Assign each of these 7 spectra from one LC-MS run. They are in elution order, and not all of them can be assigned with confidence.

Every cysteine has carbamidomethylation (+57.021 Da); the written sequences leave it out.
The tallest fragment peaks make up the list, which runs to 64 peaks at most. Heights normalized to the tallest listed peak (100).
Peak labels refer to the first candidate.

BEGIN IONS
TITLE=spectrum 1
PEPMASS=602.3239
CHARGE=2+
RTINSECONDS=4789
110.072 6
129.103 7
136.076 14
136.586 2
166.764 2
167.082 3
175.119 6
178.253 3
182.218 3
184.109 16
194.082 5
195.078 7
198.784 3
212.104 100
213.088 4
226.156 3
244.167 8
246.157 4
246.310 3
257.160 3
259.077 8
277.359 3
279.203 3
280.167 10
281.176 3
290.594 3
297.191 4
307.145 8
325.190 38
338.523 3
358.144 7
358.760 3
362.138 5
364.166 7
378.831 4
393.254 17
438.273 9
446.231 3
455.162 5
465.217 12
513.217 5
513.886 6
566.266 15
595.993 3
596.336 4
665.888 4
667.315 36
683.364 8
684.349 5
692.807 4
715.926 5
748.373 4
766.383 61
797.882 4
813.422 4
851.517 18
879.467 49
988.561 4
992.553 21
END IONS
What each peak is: y2 = 307.145, y3 = 364.166, y4 = 465.217, y5 = 566.266, y6 = 667.315, y7 = 766.383, y8 = 879.467, y9 = 992.553, b2 = 212.104, b3 = 325.190, b4 = 438.273, y1-H2O = 129.103, y7-H2O = 748.373, b2-NH3 = 195.078, a2 = 184.109, a3 = 297.191
Best hit: [Delta:H(2)C(2)]-ANIIVTTTGCK
Estimated confidence: 80%
Other contenders: none found

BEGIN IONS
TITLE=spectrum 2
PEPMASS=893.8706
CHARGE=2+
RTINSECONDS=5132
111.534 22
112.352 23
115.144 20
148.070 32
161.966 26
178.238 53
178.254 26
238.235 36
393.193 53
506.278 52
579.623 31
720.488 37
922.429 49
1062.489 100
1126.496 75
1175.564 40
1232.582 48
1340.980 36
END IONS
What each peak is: y3 = 393.193, y4 = 506.278, y8 = 922.429, y10 = 1126.496, y10-CH4SO = 1062.489, y11-CH4SO = 1175.564, y12-CH4SO = 1232.582
Best hit: SQCN[Deamidated]GLGM[Oxidation]GACQIMSR
Estimated confidence: 50%
Other contenders: SQ[Deamidated]CNGLGM[Oxidation]GACQIMSR - 5%

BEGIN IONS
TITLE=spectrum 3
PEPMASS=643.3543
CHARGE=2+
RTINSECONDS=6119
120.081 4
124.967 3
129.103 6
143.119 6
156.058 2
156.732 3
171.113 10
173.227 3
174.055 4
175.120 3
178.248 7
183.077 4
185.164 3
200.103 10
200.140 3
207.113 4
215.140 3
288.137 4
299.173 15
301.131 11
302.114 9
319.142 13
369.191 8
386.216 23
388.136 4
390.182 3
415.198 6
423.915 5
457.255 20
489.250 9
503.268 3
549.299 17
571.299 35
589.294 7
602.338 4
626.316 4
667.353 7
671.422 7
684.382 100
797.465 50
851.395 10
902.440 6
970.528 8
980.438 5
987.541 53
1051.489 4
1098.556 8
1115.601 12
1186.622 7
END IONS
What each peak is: y1 = 175.120, y3 = 386.216, y4 = 457.255, y5 = 571.299, y6 = 684.382, y7 = 797.465, y8 = 987.541, y9 = 1115.601, b2 = 171.113, b3 = 299.173, b4 = 489.250, b5 = 602.338, y3-NH3 = 369.191, y6-NH3 = 667.353, a2 = 143.119, internal AQ = 200.103, internal QW[Trp->Kynurenin] = 319.142
Best hit: VAQW[Trp->Kynurenin]ILNAPNR
Estimated confidence: 90%
Other contenders: none found
Theoretical neutral mass: 1284.6939 Da; Cleavages seen: 8 of 10

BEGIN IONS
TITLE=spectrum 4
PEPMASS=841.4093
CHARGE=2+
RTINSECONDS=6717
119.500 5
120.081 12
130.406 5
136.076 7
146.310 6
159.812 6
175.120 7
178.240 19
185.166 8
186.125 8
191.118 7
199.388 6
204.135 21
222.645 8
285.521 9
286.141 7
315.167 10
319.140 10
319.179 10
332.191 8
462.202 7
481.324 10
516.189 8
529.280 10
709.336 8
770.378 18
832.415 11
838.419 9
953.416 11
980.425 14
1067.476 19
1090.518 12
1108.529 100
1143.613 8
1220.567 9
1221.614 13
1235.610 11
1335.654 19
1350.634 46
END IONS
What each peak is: y2 = 204.135, y3 = 332.191, y10 = 1108.529, y11 = 1221.614, y12 = 1335.654, y14++ = 770.378, b12 = 1235.610, b13 = 1350.634, y2-H2O = 186.125, y3-NH3 = 315.167, y10-H2O = 1090.518, prec-H2O++ = 832.415, internal GFN = 319.140, Imm-F = 120.081
Best hit: AAGFNLPNVTVEDQGK, carrying a sodium ion in place of a proton (+21.982 Da) at an undetermined site
Estimated confidence: 40%
Other contenders: none found

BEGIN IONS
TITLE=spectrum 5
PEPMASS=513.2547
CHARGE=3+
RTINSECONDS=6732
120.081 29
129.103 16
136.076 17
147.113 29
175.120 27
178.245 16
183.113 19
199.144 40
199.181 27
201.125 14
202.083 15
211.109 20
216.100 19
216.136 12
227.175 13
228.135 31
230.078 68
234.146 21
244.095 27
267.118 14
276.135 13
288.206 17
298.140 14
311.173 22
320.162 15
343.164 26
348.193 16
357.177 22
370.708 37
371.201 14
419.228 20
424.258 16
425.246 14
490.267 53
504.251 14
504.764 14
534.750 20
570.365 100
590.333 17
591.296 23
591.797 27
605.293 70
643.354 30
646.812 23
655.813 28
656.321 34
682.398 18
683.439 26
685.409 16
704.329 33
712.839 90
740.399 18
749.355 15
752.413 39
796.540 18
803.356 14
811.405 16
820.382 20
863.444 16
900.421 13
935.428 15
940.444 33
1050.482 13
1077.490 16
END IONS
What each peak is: y1 = 147.113, y2 = 234.146, y3 = 348.193, y4 = 419.228, y5 = 490.267, y6 = 605.293, y9 = 940.444, y10++ = 534.750, y11++ = 591.296, y12++ = 655.813, y13++ = 712.839, b2 = 228.135, b3 = 357.177, b6 = 749.355, b7 = 820.382, y1-H2O = 129.103, y2-H2O = 216.136, y10-H2O = 1050.482, y12-H2O++ = 646.812, y13-NH3++ = 704.329, b2-NH3 = 211.109, b7-NH3 = 803.356, y11++ M+1 = 591.797, y12++ M+1 = 656.321
Best hit: INELQEALDAANSK, carrying a sodium ion in place of a proton (+21.982 Da) at an undetermined site
Estimated confidence: 90%
Other contenders: none found

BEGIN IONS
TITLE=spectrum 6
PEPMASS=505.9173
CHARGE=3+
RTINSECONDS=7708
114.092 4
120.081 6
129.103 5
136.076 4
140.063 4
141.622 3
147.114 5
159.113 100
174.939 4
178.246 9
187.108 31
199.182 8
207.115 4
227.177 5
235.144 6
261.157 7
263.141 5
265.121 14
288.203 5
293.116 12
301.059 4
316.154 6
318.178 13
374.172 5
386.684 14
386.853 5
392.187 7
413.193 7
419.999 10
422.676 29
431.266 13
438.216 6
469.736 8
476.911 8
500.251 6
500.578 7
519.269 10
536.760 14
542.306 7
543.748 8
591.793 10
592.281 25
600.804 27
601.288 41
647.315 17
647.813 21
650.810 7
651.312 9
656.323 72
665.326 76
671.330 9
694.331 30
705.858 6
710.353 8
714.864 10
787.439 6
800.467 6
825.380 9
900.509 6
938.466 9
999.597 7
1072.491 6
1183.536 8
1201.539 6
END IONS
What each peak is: y1 = 147.114, y3 = 261.157, y4 = 318.178, y5 = 431.266, y8 = 825.380, y8++ = 413.193, y9 = 938.466, y9++ = 469.736, y10++ = 519.269, y11++ = 600.804, y12++ = 665.326, y13++ = 714.864, y13+++ = 476.911, b2 = 187.108, b3 = 316.154, y1-H2O = 129.103, y11-H2O++ = 591.793, y12-H2O++ = 656.323, y13-H2O++ = 705.858, a2 = 159.113, internal YV-CO = 235.144, internal YV = 263.141, internal EY-CO = 265.121, internal EY = 293.116, internal VEY-H2O = 374.172, internal VEY = 392.187, Imm-Y = 136.076
Best hit: SVEYVLDLQLGGGK and a calcium ion in place of two protons (+37.947 Da), position not fixed by the fragments
Estimated confidence: 90%
Other contenders: none found

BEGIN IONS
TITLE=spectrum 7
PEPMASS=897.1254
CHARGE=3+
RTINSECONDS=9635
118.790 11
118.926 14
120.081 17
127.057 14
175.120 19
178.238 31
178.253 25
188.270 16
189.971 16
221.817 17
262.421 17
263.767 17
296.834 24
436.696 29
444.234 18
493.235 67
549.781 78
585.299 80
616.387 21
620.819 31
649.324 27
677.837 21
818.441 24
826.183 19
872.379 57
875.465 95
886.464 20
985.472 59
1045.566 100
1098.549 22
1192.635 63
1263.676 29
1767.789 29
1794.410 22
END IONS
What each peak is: y1 = 175.120, y6 = 616.387, y8 = 818.441, y9 = 875.465, y11 = 1045.566, y12 = 1192.635, y13 = 1263.676, b11 = 872.379, b12 = 985.472, b13 = 1098.549, Imm-F = 120.081
Best hit: TPGGSSGGEAALLAAGGAAFGIGSDLAGSLR at M+1
Estimated confidence: 70%
Other contenders: PTGGSSGGEAALLAAGGAAFGIGSDLAGSLR at M+1 - 20%

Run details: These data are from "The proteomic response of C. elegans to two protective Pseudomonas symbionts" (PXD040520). The sample originates from Caenorhabditis elegans. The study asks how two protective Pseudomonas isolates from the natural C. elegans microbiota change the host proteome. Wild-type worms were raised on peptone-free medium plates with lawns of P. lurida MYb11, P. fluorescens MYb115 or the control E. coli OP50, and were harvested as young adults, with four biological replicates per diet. Recorded for this sample: material: whole body; genotype: wild type; treatment: Pseudomonas lurida MYb11; time: 12 h post L4 (young adult); medium: peptone-free medium plates. Digestion was done with trypsin. Instrument: Orbitrap Fusion Lumos; fragmentation: HCD.